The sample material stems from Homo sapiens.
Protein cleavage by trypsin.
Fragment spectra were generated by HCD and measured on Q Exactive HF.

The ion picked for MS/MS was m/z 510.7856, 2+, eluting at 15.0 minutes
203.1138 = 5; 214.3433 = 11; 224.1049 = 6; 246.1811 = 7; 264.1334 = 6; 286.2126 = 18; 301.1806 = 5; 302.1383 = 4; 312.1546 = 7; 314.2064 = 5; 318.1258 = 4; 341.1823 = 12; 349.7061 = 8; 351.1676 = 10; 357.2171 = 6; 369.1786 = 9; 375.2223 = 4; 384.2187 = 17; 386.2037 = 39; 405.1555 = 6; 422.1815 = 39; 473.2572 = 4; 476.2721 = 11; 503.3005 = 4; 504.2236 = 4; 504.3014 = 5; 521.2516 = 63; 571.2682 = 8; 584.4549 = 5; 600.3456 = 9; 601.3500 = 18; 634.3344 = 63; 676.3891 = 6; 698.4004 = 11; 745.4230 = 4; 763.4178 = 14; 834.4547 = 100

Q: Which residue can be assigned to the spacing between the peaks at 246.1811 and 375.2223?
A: The difference is 129.0412, which corresponds to glutamate (E), residue mass 129.0426.

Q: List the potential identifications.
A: SVASK(lac)TEVK
Confidence: 90%

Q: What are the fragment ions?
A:
246.1811  y2
357.2171  y3-H2O
375.2223  y3
476.2721  y4
676.3891  y5
763.4178  y6
834.4547  y7

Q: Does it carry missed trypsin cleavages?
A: No site was missed.

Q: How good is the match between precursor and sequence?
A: Using the theoretical m/z of 510.7822, one obtains an error of +6.6 ppm.

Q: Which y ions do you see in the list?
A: y2, y3, y4, y5, y6 and y7.